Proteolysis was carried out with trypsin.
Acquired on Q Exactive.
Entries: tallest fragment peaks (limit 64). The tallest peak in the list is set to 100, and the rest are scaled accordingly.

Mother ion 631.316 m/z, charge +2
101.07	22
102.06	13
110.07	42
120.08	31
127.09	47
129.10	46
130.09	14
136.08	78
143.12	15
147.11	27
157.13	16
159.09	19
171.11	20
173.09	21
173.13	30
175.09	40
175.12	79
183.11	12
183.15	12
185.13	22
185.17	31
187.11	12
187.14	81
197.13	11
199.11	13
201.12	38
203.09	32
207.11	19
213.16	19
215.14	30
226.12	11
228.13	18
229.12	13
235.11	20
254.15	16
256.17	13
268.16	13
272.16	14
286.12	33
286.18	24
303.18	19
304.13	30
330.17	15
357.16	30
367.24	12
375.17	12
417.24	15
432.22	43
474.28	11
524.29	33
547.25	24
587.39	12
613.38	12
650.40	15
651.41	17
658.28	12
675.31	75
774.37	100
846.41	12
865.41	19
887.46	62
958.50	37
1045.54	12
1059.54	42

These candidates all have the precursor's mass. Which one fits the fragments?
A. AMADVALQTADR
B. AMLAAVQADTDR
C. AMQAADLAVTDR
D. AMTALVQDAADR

D. Count of matched b and y ions: 3 for A, 3 for B, 3 for C and 11 for D.

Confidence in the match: 99%
Peak assignments: 101.07 is imm. Q, 175.09 is a2, 175.12 is y1, 203.09 is b2, 268.16 is TAL-18 internal, 286.12 is b3-18, 286.18 is TAL internal, 304.13 is b3, 357.16 is b4-18, 375.17 is b4, 432.22 is y4, 547.25 is y5, 658.28 is y6-17, 675.31 is y6, 774.37 is y7, 887.46 is y8, 958.50 is y9, 1059.54 is y10